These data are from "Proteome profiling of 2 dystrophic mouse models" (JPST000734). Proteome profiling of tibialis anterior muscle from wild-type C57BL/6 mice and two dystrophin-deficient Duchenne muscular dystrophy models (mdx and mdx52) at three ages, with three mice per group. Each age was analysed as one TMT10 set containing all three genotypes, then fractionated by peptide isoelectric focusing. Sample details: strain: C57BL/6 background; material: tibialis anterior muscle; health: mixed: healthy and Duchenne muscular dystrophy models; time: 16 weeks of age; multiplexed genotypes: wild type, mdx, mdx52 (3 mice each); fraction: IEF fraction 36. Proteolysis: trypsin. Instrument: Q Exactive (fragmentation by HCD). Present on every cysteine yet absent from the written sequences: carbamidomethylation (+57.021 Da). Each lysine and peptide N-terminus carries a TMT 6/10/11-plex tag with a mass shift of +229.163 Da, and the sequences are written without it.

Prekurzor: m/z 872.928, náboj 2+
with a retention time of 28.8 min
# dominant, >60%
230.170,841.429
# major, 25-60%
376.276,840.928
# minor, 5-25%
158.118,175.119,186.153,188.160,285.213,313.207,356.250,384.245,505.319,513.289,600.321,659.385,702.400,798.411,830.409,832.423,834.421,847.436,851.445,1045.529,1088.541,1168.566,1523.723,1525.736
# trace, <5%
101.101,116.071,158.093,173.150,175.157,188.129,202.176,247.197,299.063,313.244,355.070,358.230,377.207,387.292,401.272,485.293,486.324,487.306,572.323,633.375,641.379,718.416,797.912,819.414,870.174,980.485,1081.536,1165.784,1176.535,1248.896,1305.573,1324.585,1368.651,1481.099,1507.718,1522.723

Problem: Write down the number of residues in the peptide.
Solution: 10 amino acid residues.

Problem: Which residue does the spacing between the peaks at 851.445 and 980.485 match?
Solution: The difference is 129.040, which corresponds to glutamate (E), residue mass 129.043.

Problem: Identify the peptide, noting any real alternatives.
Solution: M[Oxidation]AESTEW[Dioxidation]QEK, fairly confident

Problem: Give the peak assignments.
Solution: 376.276: y1 +K; 505.319: y2 +E; 633.375: y3 +Q; 851.445: y4 +W[Dioxidation]; 980.485: y5 +E; 1081.536: y6 +T; 1168.566: y7 +S; 1368.651: y9 +AE; 377.207: b1 +M[Oxidation]; 487.306: y2-H2O; 834.421: y4-NH3; 384.245: b2-CH4SO; 513.289: b3-CH4SO; 600.321: b4-CH4SO; 830.409: b6-CH4SO; 1176.535: b8-CH4SO; 1305.573: b9-CH4SO; 840.928: prec-CH4SO^2; 230.170: tag ion; 841.429: prec-CH4SO^2+i